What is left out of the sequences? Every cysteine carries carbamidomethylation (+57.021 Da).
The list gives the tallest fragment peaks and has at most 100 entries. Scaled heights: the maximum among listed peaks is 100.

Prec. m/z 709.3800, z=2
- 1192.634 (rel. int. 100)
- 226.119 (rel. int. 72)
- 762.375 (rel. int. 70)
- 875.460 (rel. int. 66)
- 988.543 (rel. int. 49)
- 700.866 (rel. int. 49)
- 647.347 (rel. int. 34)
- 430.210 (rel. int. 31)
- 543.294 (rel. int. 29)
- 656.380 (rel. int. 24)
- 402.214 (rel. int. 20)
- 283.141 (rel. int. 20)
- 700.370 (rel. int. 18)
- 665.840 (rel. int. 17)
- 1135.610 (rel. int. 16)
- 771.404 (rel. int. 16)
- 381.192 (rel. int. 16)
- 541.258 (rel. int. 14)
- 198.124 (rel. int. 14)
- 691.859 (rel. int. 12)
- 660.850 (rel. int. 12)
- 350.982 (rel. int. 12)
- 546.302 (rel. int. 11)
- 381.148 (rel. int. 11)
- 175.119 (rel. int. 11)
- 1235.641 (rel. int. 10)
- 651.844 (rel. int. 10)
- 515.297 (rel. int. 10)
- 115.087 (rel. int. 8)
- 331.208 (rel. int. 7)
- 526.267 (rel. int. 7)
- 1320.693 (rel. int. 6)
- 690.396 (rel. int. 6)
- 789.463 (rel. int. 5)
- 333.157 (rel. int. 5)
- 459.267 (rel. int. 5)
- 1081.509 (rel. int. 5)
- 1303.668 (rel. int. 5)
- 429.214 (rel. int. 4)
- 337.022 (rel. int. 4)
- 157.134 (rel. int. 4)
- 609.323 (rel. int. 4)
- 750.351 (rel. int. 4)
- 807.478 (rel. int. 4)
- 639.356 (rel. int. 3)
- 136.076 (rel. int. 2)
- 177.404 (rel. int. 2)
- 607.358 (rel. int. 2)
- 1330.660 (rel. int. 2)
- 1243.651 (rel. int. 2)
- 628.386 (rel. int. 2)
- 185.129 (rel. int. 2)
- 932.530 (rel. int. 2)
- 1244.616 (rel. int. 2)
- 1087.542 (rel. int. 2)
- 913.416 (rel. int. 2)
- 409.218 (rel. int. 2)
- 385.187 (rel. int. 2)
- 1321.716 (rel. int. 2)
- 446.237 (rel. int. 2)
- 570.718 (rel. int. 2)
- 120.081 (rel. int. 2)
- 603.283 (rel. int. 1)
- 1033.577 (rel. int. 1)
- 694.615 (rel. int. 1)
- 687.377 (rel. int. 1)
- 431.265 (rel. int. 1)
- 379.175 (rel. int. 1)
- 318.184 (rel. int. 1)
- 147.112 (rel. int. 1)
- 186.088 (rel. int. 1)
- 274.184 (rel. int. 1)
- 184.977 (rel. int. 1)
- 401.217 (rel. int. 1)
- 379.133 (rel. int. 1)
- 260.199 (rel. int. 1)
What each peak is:
immonium F	120.081
y1	175.119
internal QG	186.088
a2	198.124
b2	226.119
b3	283.141
internal GFL	318.184
y3	331.208
internal QGF	333.157
a4	402.214
b4	430.210
internal GFLI	431.265
internal QGFL	446.237
y4	459.267
a5	515.297
b5-17	526.267
b5	543.294
y5	546.302
a6	628.386
b6-17	639.356
y6	647.347
y12-18^2+	651.844
b6	656.380
y12^2+	660.850
precursor-18^2+	700.370
precursor-17^2+	700.866
y7	762.375
b7	771.404
y8	875.460
y9	988.543
b10	1087.542
y10	1135.610
y11	1192.634
y12-17	1303.668
y12	1320.693
Candidate sequences:
1. PQGFLIDTSQGVR, 99%
Mods: none | Elemental formula: C62H100N18O20 | Calculated mass: 1416.7361 Da | Precursor mass error: +6.6 ppm | Share of listed intensity explained: 80% | Bonds covered: 11 of 12 | Protein match: Transmembrane emp24 domain-containing protein 6 (TMED6, Q8WW62) | Taxon: Homo sapiens

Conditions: Material from Homo sapiens was analysed. Fragmentation used: HCD.